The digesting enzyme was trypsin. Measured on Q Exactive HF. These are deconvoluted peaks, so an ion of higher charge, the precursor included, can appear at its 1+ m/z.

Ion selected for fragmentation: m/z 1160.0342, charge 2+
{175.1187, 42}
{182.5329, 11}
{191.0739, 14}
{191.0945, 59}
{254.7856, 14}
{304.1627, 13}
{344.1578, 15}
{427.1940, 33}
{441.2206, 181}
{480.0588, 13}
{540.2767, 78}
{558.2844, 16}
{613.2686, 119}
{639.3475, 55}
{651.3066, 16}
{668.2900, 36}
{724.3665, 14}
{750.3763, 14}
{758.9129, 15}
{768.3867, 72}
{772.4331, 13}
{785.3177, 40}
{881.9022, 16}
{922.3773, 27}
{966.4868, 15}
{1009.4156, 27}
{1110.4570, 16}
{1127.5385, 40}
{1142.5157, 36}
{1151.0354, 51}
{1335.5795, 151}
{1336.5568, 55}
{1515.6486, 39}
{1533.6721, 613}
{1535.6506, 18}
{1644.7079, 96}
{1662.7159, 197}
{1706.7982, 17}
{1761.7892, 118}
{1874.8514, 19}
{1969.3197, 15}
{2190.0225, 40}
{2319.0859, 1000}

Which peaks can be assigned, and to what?
175.1187 -> y1; 304.1627 -> y2; 441.2206 -> y3; 613.2686 -> y5; 785.3177 -> y7; 922.3773 -> y8; 1009.4156 -> y9; 1110.4570 -> y10; 1335.5795 -> y12; 668.2900 -> y12++; 1533.6721 -> y14; 1662.7159 -> y15; 1761.7892 -> y16; 1874.8514 -> y17; 344.1578 -> b5; 558.2844 -> b7; 1706.7982 -> b18; 1515.6486 -> y14-H2O; 1644.7079 -> y15-H2O; 427.1940 -> b6-H2O; 540.2767 -> b7-H2O; 639.3475 -> b8-H2O; 768.3867 -> b9-H2O; 966.4868 -> b11-H2O; 1151.0354 -> p-H2O++

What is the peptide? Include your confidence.
GAGTGTLVEPTPQTSHGDGDHER (prob. 0.99)